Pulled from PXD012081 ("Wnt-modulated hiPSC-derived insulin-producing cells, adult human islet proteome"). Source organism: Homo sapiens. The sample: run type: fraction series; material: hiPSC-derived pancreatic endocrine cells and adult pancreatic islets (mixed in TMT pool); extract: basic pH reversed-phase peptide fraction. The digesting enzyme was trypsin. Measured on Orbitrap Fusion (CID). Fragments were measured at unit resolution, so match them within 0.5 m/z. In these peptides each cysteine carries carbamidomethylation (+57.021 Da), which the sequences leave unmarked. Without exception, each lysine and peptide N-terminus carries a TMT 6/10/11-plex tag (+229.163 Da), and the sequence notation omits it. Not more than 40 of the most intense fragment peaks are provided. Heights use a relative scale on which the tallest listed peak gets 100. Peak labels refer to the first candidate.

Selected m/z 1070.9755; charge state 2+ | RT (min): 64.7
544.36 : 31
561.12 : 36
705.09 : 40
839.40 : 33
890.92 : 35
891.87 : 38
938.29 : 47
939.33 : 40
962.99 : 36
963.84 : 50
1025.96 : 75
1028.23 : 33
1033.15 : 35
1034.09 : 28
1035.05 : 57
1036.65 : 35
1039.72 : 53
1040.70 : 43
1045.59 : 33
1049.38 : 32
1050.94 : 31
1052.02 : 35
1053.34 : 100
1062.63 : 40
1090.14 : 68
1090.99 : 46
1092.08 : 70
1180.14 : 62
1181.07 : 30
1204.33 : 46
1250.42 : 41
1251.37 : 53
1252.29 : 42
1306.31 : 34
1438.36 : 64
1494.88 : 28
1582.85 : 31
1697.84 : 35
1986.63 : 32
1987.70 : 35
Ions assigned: 561.12: y_4 | 705.09: y_6 +GS | 1033.15: y_9 +AAW | 1090.14: y_10 +G | 938.29: b_6 | 1250.42: b_10 | 1062.63: precursor-NH3^2+ | 1034.09: y_9 M+1 | 1090.99: y_10 M+1
Leading candidate: SECCATLGAAWGSPCER
Probability correct: 0.90
Monoisotopic mass: 2139.9339 Da
Error: +1.2 ppm
Intensity explained: 22%
Bond coverage: 6 of 16
Order not fixed by the main ion series: S1-T6, G12-S13, P14-R17